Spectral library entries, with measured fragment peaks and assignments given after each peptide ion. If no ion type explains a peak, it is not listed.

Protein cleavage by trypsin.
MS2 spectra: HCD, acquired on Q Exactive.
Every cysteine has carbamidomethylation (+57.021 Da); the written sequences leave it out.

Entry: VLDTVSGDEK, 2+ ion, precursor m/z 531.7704
- 74.061:13 = Imm-T
- 84.081:126 = Imm-K-NH3
- 86.097:716 = Imm-L/I
- 102.055:16 = Imm-E
- 129.102:194 = y1-H2O
- 130.086:47 = y1-NH3
- 147.113:99 = y1
- 159.113:45 = int VS-CO
- 173.128:23 = int TV-CO
- 183.113:20 = int TV-H2O
- 185.165:1000 = a2
- 187.107:23 = int VS
- 189.087:18 = int DT-CO
- 199.071:13 = int DT-H2O
- 201.123:42 = int TV
- 213.160:293 = b2
- 217.082:66 = int DT
- 229.118:45 = int LD
- 245.077:17 = int DE
- 258.145:106 = y2-H2O
- 260.087:37 = int SGD
- 276.155:154 = y2
- 298.139:62 = int DTV-H2O
- 312.155:24 = int LDT-H2O
- 316.150:29 = int DTV
- 328.186:53 = b3
- 330.166:25 = int LDT
- 359.155:15 = int VSGD
- 389.130:35 = int SGDE
- 391.182:35 = y3
- 403.181:11 = int DTVS
- 411.223:36 = b4-H2O
- 429.234:25 = b4
- 448.203:87 = y4
- 473.230:14 = y9-H2O^2
- 517.225:20 = y5-H2O
- 535.236:289 = y5
- 634.304:111 = y6
- 735.351:168 = y7
- 832.367:74 = y8-H2O
- 850.378:527 = y8
- 945.448:17 = y9-H2O
- 963.463:117 = y9
Reliability: high